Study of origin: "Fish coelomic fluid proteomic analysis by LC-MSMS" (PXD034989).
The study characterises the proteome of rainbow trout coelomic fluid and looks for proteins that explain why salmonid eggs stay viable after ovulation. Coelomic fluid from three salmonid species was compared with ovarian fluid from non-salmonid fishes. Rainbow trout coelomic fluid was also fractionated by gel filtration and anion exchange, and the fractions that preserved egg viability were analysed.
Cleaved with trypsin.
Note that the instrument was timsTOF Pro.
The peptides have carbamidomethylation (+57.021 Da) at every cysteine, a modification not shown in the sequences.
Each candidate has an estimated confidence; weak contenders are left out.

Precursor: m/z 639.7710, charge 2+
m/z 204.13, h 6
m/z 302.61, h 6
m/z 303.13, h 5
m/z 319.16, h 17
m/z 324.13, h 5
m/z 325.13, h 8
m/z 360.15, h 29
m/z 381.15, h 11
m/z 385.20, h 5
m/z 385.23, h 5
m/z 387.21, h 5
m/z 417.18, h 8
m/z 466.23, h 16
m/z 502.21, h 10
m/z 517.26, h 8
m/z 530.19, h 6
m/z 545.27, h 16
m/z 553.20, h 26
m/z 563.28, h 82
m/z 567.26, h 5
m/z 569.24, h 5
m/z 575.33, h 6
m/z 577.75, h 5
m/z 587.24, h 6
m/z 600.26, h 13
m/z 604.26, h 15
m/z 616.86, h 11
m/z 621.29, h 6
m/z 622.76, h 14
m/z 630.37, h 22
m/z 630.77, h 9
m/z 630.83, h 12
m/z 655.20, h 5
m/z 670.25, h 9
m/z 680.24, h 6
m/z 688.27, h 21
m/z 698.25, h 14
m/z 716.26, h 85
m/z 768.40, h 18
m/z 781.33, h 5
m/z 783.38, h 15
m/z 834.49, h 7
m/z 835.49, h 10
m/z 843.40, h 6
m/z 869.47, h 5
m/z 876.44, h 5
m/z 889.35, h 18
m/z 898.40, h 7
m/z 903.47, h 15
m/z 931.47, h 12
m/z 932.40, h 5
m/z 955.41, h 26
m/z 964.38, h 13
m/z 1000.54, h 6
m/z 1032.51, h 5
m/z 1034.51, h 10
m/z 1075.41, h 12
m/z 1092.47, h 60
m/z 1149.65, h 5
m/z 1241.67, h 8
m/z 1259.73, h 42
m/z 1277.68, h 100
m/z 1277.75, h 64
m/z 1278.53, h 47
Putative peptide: ADHGDGYPFDGK
ID confidence: firm, 99%
Chemical formula: C56H75N15O20; Calculated monoisotopic mass: 1277.5313 Da; Precursor error: -3.0 ppm; Explained intensity: 49%; Measured neutral mass: 1277.527 Da; Residues the ladder does not order: G11-K12
Ions assigned:
| m/z | ion |
|---|---|
| 204.13 | y2 |
| 319.16 | y3 |
| 324.13 | b3 |
| 360.15 | internal PFD |
| 381.15 | b4 |
| 417.18 | internal PFDG |
| 466.23 | y4 |
| 545.27 | y5-H2O |
| 553.20 | b6 |
| 563.28 | y5 |
| 604.26 | y11++ |
| 630.77 | prec-H2O++ |
| 688.27 | a7 |
| 698.25 | b7-H2O |
| 716.26 | b7 |
| 783.38 | y7 |
| 898.40 | y8 |
| 955.41 | y9 |
| 1075.41 | b10 |
| 1092.47 | y10 |
| 1278.53 | prec |